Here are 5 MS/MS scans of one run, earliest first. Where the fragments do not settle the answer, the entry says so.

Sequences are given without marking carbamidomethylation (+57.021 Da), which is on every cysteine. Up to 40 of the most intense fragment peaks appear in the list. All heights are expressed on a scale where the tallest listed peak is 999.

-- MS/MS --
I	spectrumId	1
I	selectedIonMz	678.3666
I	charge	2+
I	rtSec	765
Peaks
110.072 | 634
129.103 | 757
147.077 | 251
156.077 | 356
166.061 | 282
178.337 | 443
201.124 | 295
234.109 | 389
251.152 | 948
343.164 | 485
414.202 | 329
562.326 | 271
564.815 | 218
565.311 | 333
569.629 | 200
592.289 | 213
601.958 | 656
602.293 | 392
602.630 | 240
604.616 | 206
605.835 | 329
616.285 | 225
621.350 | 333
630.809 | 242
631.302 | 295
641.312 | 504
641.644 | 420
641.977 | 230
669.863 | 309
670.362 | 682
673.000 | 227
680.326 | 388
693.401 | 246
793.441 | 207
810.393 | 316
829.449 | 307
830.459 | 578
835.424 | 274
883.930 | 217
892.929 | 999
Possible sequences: {"DLNALHKTTKSQ": "50%"}
Peak assignments:
ion	m/z
H immonium	110.072
y1	147.077
a2	201.124
y2	234.109
b3	343.164
b4	414.202
p-NH3++	669.863
y7	829.449

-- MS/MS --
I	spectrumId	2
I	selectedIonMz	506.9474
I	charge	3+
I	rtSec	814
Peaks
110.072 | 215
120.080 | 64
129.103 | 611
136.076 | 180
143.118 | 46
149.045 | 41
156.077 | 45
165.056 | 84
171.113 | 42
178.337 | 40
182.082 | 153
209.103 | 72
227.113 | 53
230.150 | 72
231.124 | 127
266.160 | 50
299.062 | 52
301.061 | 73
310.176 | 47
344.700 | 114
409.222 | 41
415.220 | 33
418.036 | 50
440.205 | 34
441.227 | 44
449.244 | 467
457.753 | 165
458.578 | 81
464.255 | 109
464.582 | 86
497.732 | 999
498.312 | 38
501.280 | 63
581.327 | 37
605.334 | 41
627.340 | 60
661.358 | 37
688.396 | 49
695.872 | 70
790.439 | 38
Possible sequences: {"KHAVSEGTKAVTKY": "90%"}
Formula: C67H111N19O21
Monoisotopic mass: 1517.8202 Da
Precursor mass error: +0.1 ppm
Cleavages seen: 5 of 13
Peptide ends: one end was not made by the enzyme
Peak assignments:
ion	m/z
H immonium	110.072
Y immonium	136.076
y1	182.082
b2	266.160
y2	310.176
p-NH3+++	501.280
y5	581.327
b12++	605.334
y12++	627.340
y13++	695.872

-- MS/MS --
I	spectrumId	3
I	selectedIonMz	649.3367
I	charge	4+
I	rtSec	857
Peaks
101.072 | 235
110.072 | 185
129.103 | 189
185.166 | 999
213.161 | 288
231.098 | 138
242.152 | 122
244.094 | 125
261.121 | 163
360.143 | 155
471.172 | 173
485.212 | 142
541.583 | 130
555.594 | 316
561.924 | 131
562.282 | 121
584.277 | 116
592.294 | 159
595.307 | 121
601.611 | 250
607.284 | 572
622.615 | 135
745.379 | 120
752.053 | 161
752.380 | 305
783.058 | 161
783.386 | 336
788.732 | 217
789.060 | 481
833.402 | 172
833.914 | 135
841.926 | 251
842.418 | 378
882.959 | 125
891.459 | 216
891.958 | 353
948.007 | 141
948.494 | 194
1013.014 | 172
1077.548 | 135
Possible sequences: {"VLQTEELVANKQQRETKNSHQN": "90%"}
Formula: C107H180N36O39
Monoisotopic mass: 2593.3208 Da
Precursor mass error: -1.2 ppm
Cleavages seen: 7 of 21
Peptide ends: one end was not made by the enzyme
Peak assignments:
ion	m/z
Q immonium	101.072
H immonium	110.072
a2	185.166
b2	213.161
y2-NH3	244.094
y2	261.121
int. TEE	360.143
y4	485.212
y19+++	752.053
y14++	841.926
y15++	891.459
y15++ isotope	891.958
y16++	948.007

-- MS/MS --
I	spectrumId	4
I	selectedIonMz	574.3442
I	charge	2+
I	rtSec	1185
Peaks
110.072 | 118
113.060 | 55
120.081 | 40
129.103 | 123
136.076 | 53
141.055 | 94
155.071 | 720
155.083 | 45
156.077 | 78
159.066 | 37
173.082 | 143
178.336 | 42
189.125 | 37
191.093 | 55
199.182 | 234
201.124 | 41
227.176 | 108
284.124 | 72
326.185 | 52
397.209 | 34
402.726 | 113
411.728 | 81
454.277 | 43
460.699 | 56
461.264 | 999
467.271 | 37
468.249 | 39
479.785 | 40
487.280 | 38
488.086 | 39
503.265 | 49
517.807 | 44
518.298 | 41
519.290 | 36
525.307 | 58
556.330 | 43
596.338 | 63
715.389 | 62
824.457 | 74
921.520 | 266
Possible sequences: {"LLPGELAKHAV": "99%"}
Formula: C53H90N14O14
Monoisotopic mass: 1146.6761 Da
Precursor mass error: -2.0 ppm
Cleavages seen: 6 of 10
Peptide ends: one end was not made by the enzyme
Peak assignments:
ion	m/z
H immonium	110.072
int. PG	155.083
y2	189.125
a2	199.182
b2	227.176
int. PGE	284.124
y3	326.185
int. LPGE	397.209
y4	454.277
y9++	461.264
int. PGELA	468.249
y10++	517.807
y8	824.457
y9	921.520

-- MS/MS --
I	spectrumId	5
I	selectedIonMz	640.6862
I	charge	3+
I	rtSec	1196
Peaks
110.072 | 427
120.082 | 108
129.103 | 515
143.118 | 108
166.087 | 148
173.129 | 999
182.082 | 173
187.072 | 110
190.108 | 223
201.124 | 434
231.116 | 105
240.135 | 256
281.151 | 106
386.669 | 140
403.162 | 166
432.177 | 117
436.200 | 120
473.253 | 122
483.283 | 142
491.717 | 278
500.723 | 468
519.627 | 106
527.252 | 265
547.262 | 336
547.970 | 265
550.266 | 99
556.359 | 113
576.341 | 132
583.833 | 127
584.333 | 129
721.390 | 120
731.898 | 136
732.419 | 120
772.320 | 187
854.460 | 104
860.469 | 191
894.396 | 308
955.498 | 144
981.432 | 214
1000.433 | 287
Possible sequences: {"TVEKGGKHKTGPNLHGLF": "90%"}
Formula: C86H138N26O24
Monoisotopic mass: 1919.0377 Da
Precursor mass error: -0.5 ppm
Cleavages seen: 6 of 17
Peptide ends: one end was not made by the enzyme
Peak assignments:
ion	m/z
H immonium	110.072
F immonium	120.082
y1	166.087
a2	173.129
b2	201.124
y4	473.253
b9++	483.283
y14++	731.898
y8	854.460
y16++	860.469
y9	955.498

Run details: The sample is from Homo sapiens. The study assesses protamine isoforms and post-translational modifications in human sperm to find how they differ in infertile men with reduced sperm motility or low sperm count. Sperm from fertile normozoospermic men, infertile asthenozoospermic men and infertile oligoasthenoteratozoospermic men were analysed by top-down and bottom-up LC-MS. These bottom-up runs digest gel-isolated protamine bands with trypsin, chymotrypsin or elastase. Hypotonic sperm lysis, reduction/alkylation, HCl acid extraction and TCA precipitation of protamines; SDS-PAGE protamine 1/2 bands digested with trypsin, chymotrypsin or elastase; nanoLC C18 30 min gradient, Orbitrap Fusion Lumos data-dependent MS/MS. The sample: material: sperm; extract: acid-extracted protamines, gel bands of protamine 1 and 2. Cleavage enzyme: chymotrypsin. Data were collected on Orbitrap Fusion Lumos.